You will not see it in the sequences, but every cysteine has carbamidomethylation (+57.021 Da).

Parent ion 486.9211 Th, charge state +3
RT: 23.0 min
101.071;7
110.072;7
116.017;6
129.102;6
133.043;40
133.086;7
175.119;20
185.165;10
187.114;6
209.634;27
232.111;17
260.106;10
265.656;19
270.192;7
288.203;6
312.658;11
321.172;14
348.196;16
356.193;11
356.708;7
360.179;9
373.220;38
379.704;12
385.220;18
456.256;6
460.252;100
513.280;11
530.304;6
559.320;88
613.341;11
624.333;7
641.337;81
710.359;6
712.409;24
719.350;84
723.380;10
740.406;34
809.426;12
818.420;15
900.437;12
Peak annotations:
- 175.119: y1 +R
- 373.220: y3 +PT
- 187.114: y3++
- 460.252: y4 +S
- 559.320: y5 +V
- 719.350: y6 +C
- 360.179: y6++
- 818.420: y7 +V
- 270.192: b2 +LR
- 385.220: b3 +N[Deamidated]
- 456.256: b4 +A
- 513.280: b5 +G
- 641.337: b6 +Q
- 321.172: b6++
- 740.406: b7 +V
- 900.437: b8 +C
- 356.193: y3-NH3
- 312.658: b6-NH3++
- 723.380: b7-NH3
- 613.341: a6
- 712.409: a7
- 232.111: int VC-CO
- 260.106: int VC
- 101.071: immonium Q
- 133.043: immonium C(cam)
Interpretation: LRN[Deamidated]AGQVCVSPTR [high, 99%]
Molecular formula: C59H103N21O20S; Calculated monoisotopic mass: 1457.7409 Da; Mass error: +0.4 ppm; Matched intensity: 82%; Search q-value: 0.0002; Protein match: NAD-dependent succinate-semialdehyde dehydrogenase (gabD4, Q0JZI5); Location: 276-288; Order taken from the database: L1-R2, P11-T12

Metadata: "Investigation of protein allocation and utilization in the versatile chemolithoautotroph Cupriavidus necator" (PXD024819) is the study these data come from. Sample organism: Cupriavidus necator H16. Protease: trypsin. Acquired on Q Exactive HF with HCD.